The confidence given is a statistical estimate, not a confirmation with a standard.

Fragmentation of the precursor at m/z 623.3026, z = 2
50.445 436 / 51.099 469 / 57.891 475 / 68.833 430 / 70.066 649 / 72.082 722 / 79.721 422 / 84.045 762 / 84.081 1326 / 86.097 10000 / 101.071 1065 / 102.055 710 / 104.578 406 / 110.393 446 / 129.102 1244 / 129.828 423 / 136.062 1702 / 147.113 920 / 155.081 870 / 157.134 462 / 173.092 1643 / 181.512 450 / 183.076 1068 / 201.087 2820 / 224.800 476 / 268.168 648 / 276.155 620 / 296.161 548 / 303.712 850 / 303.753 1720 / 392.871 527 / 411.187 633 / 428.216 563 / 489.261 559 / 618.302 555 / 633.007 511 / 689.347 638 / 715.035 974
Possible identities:
1) EAIDQAENVEK (high, 99%)
Modifications: none | Formula: C51H84N14O22 | Error: +1.8 ppm | Cleavages seen: 5 of 10 | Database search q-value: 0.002 | Precursor neutral mass: 1244.591 Da | Specificity: one end was not made by the enzyme
Ion assignments:
| m/z | ion |
|---|---|
| 86.097 | immonium L/I |
| 201.087 | b2 |
| 173.092 | a2 |
| 84.081 | immonium K-NH3 |
| 129.102 | y1-H2O |
| 183.076 | b2-H2O |
| 101.071 | immonium Q |
| 147.113 | y1 |
| 84.045 | immonium E-H2O |
| 72.082 | immonium V |
| 102.055 | a1 |
| 689.347 | y6 |
| 411.187 | b4-H2O |
| 276.155 | y2 |
| 428.216 | int(AIDQ) |
| 489.261 | y4 |
| 296.161 | b3-H2O |

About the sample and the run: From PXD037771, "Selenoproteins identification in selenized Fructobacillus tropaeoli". Organism: Fructobacillus tropaeoli. Sample conditions: strain: CRL 2034; material: cell-free extract; medium: MRSf; time: 24 h growth; extract: size-exclusion chromatography selenium peak fraction, trypsin digest. Digested with trypsin. Tandem mass spectra were obtained on Q Exactive HF by means of HCD fragmentation.